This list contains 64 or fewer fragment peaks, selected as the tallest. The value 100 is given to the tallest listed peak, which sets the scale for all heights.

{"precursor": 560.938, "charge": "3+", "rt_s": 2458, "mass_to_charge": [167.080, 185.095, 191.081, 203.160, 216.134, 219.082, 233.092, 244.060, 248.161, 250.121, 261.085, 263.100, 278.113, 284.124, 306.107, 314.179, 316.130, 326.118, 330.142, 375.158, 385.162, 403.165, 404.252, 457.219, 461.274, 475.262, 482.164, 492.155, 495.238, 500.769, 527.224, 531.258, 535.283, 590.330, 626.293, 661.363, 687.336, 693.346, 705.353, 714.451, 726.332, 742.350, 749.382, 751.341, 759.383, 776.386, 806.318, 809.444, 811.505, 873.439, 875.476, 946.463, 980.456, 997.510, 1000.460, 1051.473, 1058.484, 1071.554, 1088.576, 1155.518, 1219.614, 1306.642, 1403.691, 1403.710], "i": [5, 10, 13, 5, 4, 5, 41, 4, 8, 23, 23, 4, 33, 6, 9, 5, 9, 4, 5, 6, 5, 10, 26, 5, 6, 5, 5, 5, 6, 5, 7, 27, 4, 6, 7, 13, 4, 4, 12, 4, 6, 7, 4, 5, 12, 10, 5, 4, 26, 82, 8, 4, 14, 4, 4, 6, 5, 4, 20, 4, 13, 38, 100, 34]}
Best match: YNPSMSKPDAWGVTK
Probability correct: 0.99
Chemical formula: C75H113N19O23S
Matched intensity: 61%
Measured neutral mass: 1679.792 Da
Residues the ladder does not order: S6-K7, G12-V13, T14-K15
Labelled peaks: int SK at 216.134, int SM at 219.082, y2 at 248.161, a2 at 250.121, b2-NH3 at 261.085, b2 at 278.113, int PDA at 284.124, int PSM at 316.130, int PSMS at 403.165, y4 at 404.252, int PDAWG at 527.224, int PSMSK at 531.258, y5 at 590.330, int PDAWGV at 626.293, y6 at 661.363, y13-H2O 2+ at 693.346, y14 2+ at 759.383, y7 at 776.386, y8 at 873.439, y10-NH3 at 1071.554, y10 at 1088.576, y11 at 1219.614, y12 at 1306.642, y13 at 1403.691

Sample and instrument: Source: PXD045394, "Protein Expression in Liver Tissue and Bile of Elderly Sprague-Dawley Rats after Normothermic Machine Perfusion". The biological source of the sample is Rattus norvegicus. Sample conditions: strain: Sprague-Dawley; material: liver tissue. Digest: trypsin. The mass spectrometer used for acquisition was impact II.